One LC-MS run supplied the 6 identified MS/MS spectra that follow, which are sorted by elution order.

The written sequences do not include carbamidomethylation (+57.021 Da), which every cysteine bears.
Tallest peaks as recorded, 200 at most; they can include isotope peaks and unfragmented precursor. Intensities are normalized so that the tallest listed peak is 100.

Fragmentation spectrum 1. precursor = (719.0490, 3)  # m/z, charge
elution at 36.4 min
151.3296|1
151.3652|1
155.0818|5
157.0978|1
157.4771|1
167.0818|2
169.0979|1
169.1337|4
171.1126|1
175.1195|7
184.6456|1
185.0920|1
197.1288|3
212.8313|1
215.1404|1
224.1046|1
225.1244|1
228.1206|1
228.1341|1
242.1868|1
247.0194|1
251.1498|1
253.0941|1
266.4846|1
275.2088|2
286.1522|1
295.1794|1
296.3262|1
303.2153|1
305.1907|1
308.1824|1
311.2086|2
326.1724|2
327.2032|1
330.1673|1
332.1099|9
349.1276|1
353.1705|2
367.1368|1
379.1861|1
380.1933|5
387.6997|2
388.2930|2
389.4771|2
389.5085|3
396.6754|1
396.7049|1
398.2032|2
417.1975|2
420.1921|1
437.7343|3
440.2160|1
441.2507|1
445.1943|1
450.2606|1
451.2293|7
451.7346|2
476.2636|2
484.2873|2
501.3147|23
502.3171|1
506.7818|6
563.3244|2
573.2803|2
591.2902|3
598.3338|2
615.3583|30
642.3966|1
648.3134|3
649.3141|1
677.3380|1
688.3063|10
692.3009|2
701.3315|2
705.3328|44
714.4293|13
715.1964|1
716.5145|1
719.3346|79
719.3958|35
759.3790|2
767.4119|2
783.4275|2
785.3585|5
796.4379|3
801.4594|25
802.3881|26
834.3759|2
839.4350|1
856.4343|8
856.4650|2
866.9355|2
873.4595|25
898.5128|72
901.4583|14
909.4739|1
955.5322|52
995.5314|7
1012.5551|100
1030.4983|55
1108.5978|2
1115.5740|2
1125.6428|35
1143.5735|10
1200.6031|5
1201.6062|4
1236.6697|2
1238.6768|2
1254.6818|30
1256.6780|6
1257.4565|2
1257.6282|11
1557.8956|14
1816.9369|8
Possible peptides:
1. GPALHDNPVELGGPSVNPTKR, near certain, 99%
Monoisotopic mass: 2154.1182 Da
Share of listed intensity explained: 75%
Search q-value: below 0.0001
Labelled peaks:
y1: 175.1195
y2: 303.2153
y4: 501.3147
y5: 615.3583
y5²⁺: 308.1824
y6: 714.4293
y7: 801.4594
y8: 898.5128
y9: 955.5322
y10: 1012.5551
y10²⁺: 506.7818
y11: 1125.6428
y11²⁺: 563.3244
y12: 1254.6818
y17: 1816.9369
b2: 155.0818
b5: 476.2636
b6: 591.2902
b7: 705.3328
b7²⁺: 353.1705
b8: 802.3881
b9: 901.4583
b9²⁺: 451.2293
b10: 1030.4983
b11: 1143.5735
b12: 1200.6031
b13: 1257.6282
y4-NH3: 484.2873
y5-NH3: 598.3338
y8-NH3²⁺: 441.2507
y10-NH3: 995.5314
y12-H2O: 1236.6697
b6-H2O: 573.2803
b7-NH3: 688.3063
b8-NH3: 785.3585
a7: 677.3380
a9: 873.4595
PS-CO internal: 157.0978
PS-H2O internal: 167.0818
PA internal: 169.0979
PV-CO internal: 169.1337
LG internal: 171.1126
PS internal: 185.0920
PV internal: 197.1288
LGG internal: 228.1341
LH internal: 251.1498
HD internal: 253.0941
PVE internal: 326.1724
PTK internal: 327.2032
HDN internal: 367.1368
PSVN internal: 398.2032
NPVE internal: 440.2160
PALHDN internal: 648.3134
b9²⁺+i: 451.7346
y4+i: 502.3171
PALHDN internal+i: 649.3141
b12+i: 1201.6062

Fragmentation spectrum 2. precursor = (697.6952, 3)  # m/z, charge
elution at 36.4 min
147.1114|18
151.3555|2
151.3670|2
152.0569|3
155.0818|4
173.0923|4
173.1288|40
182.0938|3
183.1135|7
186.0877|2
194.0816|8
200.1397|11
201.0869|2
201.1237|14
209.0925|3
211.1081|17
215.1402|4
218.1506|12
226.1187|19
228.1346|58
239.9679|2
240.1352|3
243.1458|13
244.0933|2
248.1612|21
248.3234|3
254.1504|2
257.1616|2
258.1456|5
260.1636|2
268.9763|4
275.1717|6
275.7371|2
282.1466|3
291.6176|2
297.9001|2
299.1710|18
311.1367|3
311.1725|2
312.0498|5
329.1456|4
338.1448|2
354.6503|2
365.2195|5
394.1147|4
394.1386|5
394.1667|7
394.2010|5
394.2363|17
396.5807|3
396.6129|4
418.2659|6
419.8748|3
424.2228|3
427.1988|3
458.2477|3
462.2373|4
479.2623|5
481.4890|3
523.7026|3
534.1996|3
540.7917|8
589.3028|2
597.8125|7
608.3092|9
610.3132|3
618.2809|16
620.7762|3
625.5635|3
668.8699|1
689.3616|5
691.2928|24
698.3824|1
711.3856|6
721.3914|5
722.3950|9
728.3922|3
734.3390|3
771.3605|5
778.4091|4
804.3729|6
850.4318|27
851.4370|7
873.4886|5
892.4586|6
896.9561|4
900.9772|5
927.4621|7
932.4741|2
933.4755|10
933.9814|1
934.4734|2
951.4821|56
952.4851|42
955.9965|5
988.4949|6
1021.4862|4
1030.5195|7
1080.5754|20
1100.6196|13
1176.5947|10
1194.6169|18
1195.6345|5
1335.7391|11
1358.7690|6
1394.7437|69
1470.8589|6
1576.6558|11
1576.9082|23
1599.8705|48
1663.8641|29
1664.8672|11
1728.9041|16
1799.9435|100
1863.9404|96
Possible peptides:
1. VQAEGGQSAVARPM[+15.9949]FQGITK, very likely, 90%
Monoisotopic mass: 2090.0579 Da
Share of listed intensity explained: 42%
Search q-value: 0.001
Labelled peaks:
y1: 147.1114
y2: 248.1612
y4: 418.2659
y13²⁺: 711.3856
y16: 1663.8641
y17²⁺: 896.9561
y18: 1863.9404
y18²⁺: 932.4741
b2: 228.1346
b3: 299.1710
b10: 927.4621
y4-NH3²⁺: 201.1237
y8-CH4SO: 873.4886
y10-CH4SO: 1100.6196
y16-CH4SO: 1599.8705
y17-CH4SO: 1728.9041
y18-CH4SO: 1799.9435
b2-NH3: 211.1081
b3-NH3: 282.1466
a2: 200.1397
SAV-H2O internal: 240.1352
EGG internal: 244.0933
SAV internal: 258.1456
QAE-H2O internal: 311.1367
QAE internal: 329.1456
y16+i: 1664.8672

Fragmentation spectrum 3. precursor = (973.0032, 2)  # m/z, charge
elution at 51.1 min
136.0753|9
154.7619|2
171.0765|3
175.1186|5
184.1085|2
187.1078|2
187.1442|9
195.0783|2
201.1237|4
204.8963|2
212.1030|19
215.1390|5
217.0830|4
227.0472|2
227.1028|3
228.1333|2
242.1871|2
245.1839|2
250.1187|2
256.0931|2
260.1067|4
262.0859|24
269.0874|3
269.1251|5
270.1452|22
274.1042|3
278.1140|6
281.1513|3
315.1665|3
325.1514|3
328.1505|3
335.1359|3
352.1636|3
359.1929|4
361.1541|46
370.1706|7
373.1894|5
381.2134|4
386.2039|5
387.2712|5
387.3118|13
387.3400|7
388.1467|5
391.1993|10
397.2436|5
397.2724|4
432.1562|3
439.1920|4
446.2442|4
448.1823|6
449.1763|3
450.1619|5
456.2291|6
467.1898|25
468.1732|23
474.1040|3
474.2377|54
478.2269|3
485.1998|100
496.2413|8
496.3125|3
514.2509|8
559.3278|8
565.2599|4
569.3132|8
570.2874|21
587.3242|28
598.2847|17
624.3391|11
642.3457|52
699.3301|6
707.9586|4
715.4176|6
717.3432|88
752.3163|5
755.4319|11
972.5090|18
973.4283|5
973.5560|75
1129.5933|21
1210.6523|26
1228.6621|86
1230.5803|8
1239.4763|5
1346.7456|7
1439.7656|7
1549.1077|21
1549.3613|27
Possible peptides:
1. TCVLLKPETSVPNGTDIT, very likely, 90%
Monoisotopic mass: 1943.9874 Da
Share of listed intensity explained: 55%
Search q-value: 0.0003
Labelled peaks:
y7: 717.3432
y12: 1230.5803
b2: 262.0859
b3: 361.1541
b4: 474.2377
b5: 587.3242
b6: 715.4176
b10: 1129.5933
b11: 1228.6621
b13: 1439.7656
y2-H2O: 215.1390
y7-H2O: 699.3301
b4-H2O: 456.2291
b5-H2O: 569.3132
b11-H2O: 1210.6523
a4: 446.2442
a5: 559.3278
PN-CO internal: 184.1085
SV internal: 187.1078
PN internal: 212.1030
TD internal: 217.0830
PE internal: 227.1028
LK internal: 242.1871
GTD-H2O internal: 256.0931
CV internal: 260.1067
PNG internal: 269.1251
GTD internal: 274.1042
PET internal: 328.1505
PNGT internal: 370.1706
CVL internal: 373.1894
NGTD internal: 388.1467
PNGTD internal: 485.1998
PETSV internal: 514.2509
PNGTDI internal: 598.2847

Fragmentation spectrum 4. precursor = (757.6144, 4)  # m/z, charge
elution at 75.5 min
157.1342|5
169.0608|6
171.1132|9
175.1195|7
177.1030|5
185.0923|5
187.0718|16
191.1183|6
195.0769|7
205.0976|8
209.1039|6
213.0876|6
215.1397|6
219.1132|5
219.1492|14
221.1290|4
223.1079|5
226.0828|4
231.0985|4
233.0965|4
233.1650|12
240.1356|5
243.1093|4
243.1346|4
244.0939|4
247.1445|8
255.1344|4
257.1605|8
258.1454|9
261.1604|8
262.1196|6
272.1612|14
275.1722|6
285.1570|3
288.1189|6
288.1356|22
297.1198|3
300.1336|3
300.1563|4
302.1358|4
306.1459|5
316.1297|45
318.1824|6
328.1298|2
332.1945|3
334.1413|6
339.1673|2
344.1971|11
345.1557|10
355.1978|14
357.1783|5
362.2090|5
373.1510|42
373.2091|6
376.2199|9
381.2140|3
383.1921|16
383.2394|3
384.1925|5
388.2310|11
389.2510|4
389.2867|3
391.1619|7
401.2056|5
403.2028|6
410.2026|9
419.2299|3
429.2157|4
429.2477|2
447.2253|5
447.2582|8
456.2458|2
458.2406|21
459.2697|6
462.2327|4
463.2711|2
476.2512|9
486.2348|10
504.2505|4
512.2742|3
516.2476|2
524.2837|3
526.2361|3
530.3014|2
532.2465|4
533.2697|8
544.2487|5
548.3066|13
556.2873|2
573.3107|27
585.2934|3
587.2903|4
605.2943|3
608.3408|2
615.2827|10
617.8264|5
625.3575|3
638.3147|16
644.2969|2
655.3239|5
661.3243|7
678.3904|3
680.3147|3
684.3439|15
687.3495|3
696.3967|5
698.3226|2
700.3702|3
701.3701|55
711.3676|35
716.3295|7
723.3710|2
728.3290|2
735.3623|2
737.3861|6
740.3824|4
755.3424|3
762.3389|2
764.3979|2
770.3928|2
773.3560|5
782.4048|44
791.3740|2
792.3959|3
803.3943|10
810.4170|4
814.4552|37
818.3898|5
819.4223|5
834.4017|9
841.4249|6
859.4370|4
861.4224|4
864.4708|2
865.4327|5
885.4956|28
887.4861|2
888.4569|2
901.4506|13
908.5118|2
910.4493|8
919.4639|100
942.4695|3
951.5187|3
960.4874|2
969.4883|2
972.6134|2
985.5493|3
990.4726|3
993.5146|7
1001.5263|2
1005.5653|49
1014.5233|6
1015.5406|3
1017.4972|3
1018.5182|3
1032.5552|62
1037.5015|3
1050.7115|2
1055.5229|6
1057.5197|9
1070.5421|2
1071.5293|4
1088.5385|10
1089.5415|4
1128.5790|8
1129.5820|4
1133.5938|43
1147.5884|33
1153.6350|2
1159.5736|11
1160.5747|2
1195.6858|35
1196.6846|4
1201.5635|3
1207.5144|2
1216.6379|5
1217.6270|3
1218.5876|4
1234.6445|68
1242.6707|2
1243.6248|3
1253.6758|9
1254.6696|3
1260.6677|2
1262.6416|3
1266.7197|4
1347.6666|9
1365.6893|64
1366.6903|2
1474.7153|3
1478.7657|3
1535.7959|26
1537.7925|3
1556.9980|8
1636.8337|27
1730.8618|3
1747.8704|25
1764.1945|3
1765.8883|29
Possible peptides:
1. FVAETMLSEMQNAGSGNIDFAIQNAGGVR, very likely, 90%
Monoisotopic mass: 3026.4226 Da
Share of listed intensity explained: 21%
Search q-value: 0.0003
Labelled peaks:
y1: 175.1195
y4: 388.2310
y5: 459.2697
y6: 573.3107
y7: 701.3701
y8: 814.4552
y9: 885.4956
y10: 1032.5552
y11: 1147.5884
y12: 1260.6677
b2: 247.1445
b3: 318.1824
b4: 447.2253
b7: 792.3959
y2-NH3: 257.1605
y6-NH3: 556.2873
y7-NH3: 684.3439
y10-NH3: 1015.5406
y12-H2O: 1242.6707
b4-H2O: 429.2157
b8-H2O: 861.4224
a2: 219.1492
a4: 419.2299
a7: 764.3979
NAG internal: 243.1093
GNI internal: 285.1570
NAGG internal: 300.1336
VAE internal: 300.1563
AET internal: 302.1358
DFA internal: 334.1413
VAET internal: 401.2056
Another precursor seems to contribute: FLTFPTLEALAYK, 2+, precursor 757.42. Ions: b2 261.1604, b3 362.2090, y3 381.2140, y8 908.5118, y9 1005.5653, y11 1253.6758

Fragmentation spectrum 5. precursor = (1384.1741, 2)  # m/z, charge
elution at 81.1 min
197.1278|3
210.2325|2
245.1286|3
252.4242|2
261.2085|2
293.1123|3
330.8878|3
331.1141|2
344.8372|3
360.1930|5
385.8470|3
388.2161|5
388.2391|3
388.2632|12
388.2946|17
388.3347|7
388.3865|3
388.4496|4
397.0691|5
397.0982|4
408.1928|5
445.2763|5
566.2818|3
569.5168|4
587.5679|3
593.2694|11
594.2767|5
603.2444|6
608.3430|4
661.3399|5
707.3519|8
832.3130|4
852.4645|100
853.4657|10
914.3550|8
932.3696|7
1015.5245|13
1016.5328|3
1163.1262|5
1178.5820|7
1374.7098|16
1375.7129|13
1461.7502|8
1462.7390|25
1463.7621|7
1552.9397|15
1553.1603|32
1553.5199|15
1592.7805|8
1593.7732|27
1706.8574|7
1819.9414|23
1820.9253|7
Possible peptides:
1. EFTNEGDGVIIMSPVYYPFYNAIK, very likely, 90%
Monoisotopic mass: 2766.3251 Da
Share of listed intensity explained: 45%
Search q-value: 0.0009
Labelled peaks:
y4: 445.2763
y5: 608.3430
y7: 852.4645
y8: 1015.5245
y9: 1178.5820
y11: 1374.7098
y12: 1461.7502
y13: 1592.7805
b5-H2O: 603.2444
b8-H2O: 832.3130
b9-NH3: 932.3696
PVY internal: 360.1930
YPF internal: 408.1928
PFYNA internal: 593.2694
PFYNA internal+i: 594.2767
y7+i: 853.4657
y8+i: 1016.5328
y11+i: 1375.7129

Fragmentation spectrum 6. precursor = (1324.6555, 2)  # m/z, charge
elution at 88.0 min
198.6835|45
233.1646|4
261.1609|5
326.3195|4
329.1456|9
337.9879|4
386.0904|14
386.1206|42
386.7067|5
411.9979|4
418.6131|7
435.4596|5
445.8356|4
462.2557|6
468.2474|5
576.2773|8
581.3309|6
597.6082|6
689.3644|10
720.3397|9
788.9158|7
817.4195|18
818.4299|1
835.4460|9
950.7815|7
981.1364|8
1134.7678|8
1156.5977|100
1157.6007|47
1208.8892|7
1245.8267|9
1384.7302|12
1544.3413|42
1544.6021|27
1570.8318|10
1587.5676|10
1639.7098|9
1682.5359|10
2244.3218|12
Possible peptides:
1. LFEAQMMDLSVNIPLEGALDAGWK, very likely, 90%
Monoisotopic mass: 2647.3026 Da
Share of listed intensity explained: 40%
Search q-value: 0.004
Labelled peaks:
y5: 576.2773
y6: 689.3644
y8: 817.4195
y11: 1156.5977
b2: 261.1609
b6: 720.3397
a2: 233.1646
EAQ internal: 329.1456
PLEGA internal: 468.2474
PLEGAL internal: 581.3309
y8+i: 818.4299
y11+i: 1157.6007

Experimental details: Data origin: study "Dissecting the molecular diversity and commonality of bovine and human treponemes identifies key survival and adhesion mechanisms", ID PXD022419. Enzymatic digestion was performed using trypsin. The data come from Q Exactive.